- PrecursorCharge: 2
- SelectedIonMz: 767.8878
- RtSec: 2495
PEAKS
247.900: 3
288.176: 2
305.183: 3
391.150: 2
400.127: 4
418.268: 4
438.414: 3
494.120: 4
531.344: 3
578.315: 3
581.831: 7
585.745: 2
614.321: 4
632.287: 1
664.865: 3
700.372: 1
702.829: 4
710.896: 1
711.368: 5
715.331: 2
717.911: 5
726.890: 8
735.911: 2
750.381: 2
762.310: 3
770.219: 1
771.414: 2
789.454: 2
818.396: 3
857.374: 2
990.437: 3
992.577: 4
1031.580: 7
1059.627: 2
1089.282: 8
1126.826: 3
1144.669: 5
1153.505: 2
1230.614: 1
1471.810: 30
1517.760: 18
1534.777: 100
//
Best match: NM(+15.99)EINKEELLGTK
Conf.: 90%
Alternatives: none found
Modified residues: oxidation on M2 | Formula: C64H111N17O24S | Monoisotopic mass: 1533.7709 Da | Backbone bonds with an ion: 5 of 12 | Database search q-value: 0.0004 | From protein: Small ribosomal subunit protein mS35 (MRPS35, P82673) | Location: 275-287 | Protein's organism: Homo sapiens | Measured neutral mass: 1533.761 Da | Order not shown by the fragments: N1-E3, N5-E8, G11-K13
Fragment annotation: y3 = 305.183 | y4 = 418.268 | y5 = 531.344 | b7-H2O = 857.374 | y9 = 1031.580 | y10 = 1144.669 | b10 = 1230.614 | p = 1534.777

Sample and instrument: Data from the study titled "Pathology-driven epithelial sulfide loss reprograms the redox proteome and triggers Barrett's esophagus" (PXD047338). Sample source (organism): Homo sapiens. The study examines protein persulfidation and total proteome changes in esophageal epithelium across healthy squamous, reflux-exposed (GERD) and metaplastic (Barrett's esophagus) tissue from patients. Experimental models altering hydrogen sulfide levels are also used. Sample conditions: material: esophageal biopsy. Cleaved with trypsin. The mass spectrometer used for acquisition was timsTOF Pro 2.